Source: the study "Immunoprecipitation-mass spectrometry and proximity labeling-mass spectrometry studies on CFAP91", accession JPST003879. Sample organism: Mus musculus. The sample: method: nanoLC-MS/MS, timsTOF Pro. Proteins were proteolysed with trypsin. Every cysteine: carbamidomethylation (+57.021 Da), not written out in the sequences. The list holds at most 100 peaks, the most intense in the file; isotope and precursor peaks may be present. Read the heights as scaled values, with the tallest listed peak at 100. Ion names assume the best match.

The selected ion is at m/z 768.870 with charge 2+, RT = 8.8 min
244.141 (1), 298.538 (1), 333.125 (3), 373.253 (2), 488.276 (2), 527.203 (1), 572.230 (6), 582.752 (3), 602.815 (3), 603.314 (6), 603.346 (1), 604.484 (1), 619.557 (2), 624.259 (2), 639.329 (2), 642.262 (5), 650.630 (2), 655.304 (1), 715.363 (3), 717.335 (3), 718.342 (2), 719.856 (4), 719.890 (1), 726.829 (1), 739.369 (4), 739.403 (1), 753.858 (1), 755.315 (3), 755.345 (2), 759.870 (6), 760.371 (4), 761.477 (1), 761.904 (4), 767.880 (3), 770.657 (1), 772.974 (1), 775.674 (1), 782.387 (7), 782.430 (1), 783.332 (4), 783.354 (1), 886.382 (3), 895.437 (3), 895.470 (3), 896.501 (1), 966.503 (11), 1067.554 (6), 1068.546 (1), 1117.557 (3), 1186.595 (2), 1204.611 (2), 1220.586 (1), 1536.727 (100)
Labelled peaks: b(3) = 333.13; y(3) = 373.25; y(4) = 488.28; b(10)++ = 582.75; y(10)++ = 602.82; b(6)-H2O = 624.26; b(6) = 642.26; b(7) = 755.35; prec-H2O++ = 759.87; prec-H2O++ iso1 = 760.37; y(6) = 782.39; b(8) = 886.38; y(7) = 895.47; y(8) = 966.50; y(9) = 1067.55; y(10)-H2O = 1186.60; y(10) = 1204.61; prec = 1536.73
Candidates, best first:
#1 TCAHTAIMYDVVR: 99%
Molecular formula: C65H105N19O20S2
Monoisotopic mass: 1535.7225 Da
Matched intensity: 70%
Backbone bonds with an ion: 8 of 12
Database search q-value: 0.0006
Protein match: Cilia- and flagella-associated protein 251 (Cfap251, E9Q743)
Location: 426-438
Precursor neutral mass: 1535.725 Da
Residues the ladder does not order: T1-A3, V11-R13